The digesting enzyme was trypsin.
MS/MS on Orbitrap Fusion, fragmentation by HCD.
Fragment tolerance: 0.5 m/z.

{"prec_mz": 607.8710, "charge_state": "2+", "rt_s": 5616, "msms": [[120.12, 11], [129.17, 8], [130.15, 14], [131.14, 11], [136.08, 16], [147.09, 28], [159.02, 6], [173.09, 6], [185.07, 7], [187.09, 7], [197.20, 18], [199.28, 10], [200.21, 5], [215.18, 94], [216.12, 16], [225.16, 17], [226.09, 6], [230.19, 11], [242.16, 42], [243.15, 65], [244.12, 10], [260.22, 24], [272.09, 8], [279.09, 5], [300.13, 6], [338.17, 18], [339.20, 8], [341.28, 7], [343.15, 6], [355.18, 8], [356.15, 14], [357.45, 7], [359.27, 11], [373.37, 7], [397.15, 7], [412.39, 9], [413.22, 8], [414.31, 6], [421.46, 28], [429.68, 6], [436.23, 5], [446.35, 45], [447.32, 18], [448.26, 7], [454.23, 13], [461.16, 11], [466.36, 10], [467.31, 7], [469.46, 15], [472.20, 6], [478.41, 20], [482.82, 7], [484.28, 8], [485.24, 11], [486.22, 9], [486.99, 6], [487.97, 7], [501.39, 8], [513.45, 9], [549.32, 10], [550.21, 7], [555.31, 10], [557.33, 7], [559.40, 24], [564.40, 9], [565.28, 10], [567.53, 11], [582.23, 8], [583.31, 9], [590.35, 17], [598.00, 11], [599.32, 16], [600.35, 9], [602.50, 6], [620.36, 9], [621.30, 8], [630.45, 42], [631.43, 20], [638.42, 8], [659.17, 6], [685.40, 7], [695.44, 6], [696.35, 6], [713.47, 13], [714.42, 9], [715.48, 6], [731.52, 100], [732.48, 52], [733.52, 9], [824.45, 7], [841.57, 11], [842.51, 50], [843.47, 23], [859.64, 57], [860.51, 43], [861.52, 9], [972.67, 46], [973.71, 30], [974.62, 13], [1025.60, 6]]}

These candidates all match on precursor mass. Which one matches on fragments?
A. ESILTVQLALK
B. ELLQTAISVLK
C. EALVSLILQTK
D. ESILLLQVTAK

The answer is ELLQTAISVLK, option B. Matched b and y ions by option: 2 for A, 13 for B, 4 for C and 2 for D.

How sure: 0.99
Fragment matches: 147.09 -> y1, 260.22 -> y2, 359.27 -> y3, 446.35 -> y4, 559.40 -> y5, 630.45 -> y6, 731.52 -> y7, 859.64 -> y8, 972.67 -> y9, 243.15 -> b2, 356.15 -> b3, 484.28 -> b4, 129.17 -> y1-H2O, 130.15 -> y1-NH3, 242.16 -> y2-H2O, 341.28 -> y3-H2O, 713.47 -> y7-H2O, 841.57 -> y8-H2O, 842.51 -> y8-NH3, 225.16 -> b2-H2O, 338.17 -> b3-H2O, 466.36 -> b4-H2O, 638.42 -> b6-H2O, 215.18 -> a2, 557.33 -> a5, 447.32 -> y4 iso1, 631.43 -> y6 iso1, 732.48 -> y7 iso1, 843.47 -> y8-NH3 iso1, 973.71 -> y9 iso1